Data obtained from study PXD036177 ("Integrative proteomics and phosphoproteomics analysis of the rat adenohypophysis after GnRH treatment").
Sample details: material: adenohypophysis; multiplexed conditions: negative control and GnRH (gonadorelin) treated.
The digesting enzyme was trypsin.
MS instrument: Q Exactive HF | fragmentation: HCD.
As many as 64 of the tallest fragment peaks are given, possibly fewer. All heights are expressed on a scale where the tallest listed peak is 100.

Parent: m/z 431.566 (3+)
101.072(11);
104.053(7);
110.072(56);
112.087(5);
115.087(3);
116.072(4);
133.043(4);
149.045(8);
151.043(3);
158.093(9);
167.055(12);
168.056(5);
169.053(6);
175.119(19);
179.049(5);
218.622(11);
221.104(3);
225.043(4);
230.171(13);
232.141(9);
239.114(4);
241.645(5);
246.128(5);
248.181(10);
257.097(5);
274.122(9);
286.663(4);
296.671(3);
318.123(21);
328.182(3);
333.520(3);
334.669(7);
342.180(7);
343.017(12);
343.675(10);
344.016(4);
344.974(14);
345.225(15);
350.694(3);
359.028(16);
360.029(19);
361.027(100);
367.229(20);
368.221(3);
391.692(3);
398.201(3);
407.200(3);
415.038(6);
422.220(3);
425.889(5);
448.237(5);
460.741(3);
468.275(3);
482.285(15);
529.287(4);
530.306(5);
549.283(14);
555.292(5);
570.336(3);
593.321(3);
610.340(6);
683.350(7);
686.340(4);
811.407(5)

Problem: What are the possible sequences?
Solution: (tmt)-HMGQQHLGR (confidence 0.99)

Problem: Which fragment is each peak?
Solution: 175.119 [y1 +R]; 232.141 [y2 +G]; 345.225 [y3 +L]; 482.285 [y4 +H]; 241.645 [y4^2]; 610.340 [y5 +Q]; 367.229 [b1 +(tmt)-H]; 555.292 [b3 +MG]; 683.350 [b4 +Q]; 342.180 [b4^2]; 811.407 [b5 +Q]; 158.093 [y1-17]; 593.321 [y5-17]; 425.889 [prec-17^3]; 101.072 [Q immonium]; 104.053 [M immonium]; 110.072 [H immonium]; 112.087 [R-17 immonium]; 230.171 [tag ion]

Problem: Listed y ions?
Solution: y1, y2, y3, y4 and y5.

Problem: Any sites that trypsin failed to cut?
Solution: Count: 0.